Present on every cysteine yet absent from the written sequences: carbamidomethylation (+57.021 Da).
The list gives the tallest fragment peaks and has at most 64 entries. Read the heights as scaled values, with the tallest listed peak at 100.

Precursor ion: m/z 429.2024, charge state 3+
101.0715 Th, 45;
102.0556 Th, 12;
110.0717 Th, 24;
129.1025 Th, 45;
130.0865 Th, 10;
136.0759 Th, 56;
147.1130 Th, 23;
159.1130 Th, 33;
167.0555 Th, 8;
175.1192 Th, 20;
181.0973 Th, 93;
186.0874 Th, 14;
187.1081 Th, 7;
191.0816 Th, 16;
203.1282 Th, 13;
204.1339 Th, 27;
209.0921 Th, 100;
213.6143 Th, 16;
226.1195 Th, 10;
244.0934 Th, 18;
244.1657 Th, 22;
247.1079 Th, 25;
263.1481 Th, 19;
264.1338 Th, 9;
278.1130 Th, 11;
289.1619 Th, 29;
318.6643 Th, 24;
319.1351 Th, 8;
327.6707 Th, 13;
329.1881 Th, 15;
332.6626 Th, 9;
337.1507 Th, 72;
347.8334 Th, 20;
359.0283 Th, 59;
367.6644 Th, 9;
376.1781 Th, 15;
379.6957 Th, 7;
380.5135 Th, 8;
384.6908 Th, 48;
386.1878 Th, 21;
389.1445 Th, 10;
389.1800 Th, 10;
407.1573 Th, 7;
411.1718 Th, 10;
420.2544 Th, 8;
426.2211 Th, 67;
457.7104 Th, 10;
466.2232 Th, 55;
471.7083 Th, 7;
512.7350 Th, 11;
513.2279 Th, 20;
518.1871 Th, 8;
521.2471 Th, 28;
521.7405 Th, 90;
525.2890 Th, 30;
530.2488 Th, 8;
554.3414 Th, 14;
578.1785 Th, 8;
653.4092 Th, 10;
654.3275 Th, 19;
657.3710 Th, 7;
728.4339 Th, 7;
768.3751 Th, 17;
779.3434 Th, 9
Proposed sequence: EPQYNEVHNR [99%]
Modified residues: none; Molecular formula: C54H80N18O19; Mass error: +0.5 ppm; Matched intensity: 60%; Organism: Pristionchus pacificus; Observed mass: 1284.585 Da
Peak labels: 209.0921 [b2-H2O], 521.7405 [y8-NH3²⁺], 337.1507 [b3-H2O], 426.2211 [y3], 136.0759 [immonium Y], 466.2232 [y7²⁺], 384.6908 [y6²⁺], 101.0715 [immonium Q], 525.2890 [y4], 289.1619 [y2], 521.2471 [y8-H2O²⁺], 110.0717 [immonium H], 318.6643 [y5-H2O²⁺], 386.1878 [y9³⁺], 175.1192 [y1], 263.1481 [y4²⁺], 654.3275 [y5], 244.0934 [int. NE], 768.3751 [y6], 213.6143 [y3²⁺], 376.1781 [y6-NH3²⁺], 327.6707 [y5²⁺], 102.0556 [a1], 278.1130 [int. YN], 457.7104 [y7-NH3²⁺], 389.1800 [int. PQY], 226.1195 [int. PQ], 389.1445 [int. YNE-H2O], 530.2488 [y8²⁺], 407.1573 [int. YNE]

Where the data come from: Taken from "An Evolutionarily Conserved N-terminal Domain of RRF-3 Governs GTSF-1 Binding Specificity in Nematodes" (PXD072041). Species listed for the study: Caenorhabditis briggsae and Pristionchus pacificus. Sample conditions: material: whole animals (gravid adults); genotype: wild type; treatment: IgG control (rabbit IgG); time: adult; extract: immunoprecipitation. Protease: trypsin. The peptide ions were fragmented by HCD; the mass spectrometer was Q Exactive Plus.